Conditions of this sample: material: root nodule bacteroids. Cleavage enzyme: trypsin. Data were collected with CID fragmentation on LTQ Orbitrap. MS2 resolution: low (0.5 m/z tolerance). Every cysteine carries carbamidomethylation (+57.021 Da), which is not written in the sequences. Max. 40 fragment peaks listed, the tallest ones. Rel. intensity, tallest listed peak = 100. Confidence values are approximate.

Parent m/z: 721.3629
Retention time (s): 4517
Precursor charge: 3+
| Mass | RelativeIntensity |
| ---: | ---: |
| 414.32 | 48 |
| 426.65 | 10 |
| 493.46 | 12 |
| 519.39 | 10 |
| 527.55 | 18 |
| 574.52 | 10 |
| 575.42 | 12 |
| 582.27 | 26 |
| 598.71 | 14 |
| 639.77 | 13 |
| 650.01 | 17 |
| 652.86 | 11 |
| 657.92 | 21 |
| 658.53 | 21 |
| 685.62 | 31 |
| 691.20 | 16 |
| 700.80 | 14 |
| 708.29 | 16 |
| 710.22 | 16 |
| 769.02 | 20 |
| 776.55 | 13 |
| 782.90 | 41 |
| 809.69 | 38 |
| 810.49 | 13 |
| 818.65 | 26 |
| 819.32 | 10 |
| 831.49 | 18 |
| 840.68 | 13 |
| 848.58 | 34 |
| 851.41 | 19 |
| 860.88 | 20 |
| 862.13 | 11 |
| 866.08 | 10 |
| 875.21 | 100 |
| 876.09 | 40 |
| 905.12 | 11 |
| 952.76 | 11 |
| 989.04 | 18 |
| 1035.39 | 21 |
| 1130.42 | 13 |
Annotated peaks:
414.32,y4
527.55,y5
598.71,y6
685.62,y7
848.58,y8
493.46,b5
708.29,b7
657.92,b12++
782.90,b14++
818.65,b15++
875.21,b16++
831.49,y8-NH3
809.69,b15-H2O++
866.08,b16-H2O++
First choice: VGAQHSQDYAAWYSAIPGLK
Assignment confidence: 90%
Could also be: nothing close
Modified residues: none; Formula: C99H144N26O29; Calculated mass: 2161.0593 Da; Error: +3.5 ppm; Bond coverage: 7 of 19; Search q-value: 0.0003; Observed mass: 2161.067 Da; Residues whose order the peaks leave open: V1-H5, S6-Q7, D8-W12, P17-K20